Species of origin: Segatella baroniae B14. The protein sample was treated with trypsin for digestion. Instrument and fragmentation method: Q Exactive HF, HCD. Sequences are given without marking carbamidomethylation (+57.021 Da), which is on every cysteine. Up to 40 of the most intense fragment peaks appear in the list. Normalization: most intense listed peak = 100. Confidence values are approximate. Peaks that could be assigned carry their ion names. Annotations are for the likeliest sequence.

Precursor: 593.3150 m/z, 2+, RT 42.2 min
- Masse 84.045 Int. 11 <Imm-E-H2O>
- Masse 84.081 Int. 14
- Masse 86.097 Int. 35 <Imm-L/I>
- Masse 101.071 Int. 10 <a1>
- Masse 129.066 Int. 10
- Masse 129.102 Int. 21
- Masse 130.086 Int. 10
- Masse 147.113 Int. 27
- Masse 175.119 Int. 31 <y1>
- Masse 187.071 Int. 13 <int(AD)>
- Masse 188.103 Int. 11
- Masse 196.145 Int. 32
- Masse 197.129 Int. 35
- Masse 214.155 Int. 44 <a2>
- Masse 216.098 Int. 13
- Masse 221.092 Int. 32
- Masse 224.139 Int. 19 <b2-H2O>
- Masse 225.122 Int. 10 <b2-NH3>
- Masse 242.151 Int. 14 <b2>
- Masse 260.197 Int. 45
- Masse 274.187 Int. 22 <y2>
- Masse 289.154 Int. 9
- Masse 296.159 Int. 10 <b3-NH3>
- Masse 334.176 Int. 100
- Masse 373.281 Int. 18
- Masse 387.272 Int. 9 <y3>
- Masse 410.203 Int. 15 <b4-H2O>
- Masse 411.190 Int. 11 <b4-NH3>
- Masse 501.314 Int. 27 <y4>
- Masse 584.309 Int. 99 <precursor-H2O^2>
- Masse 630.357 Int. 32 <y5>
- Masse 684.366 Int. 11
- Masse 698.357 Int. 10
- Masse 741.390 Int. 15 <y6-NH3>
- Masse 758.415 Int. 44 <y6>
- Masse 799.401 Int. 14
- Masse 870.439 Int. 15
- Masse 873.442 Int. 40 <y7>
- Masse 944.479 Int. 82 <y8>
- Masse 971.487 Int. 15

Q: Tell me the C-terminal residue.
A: Arginine, symbol R.

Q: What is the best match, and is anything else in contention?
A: QLADQENIVR (99%)
Probably mixed in: NTTATGSLYMK [z=2] - y1 147.113, b2 216.098, y6 698.357, y7 799.401, y8 870.439, y9 971.487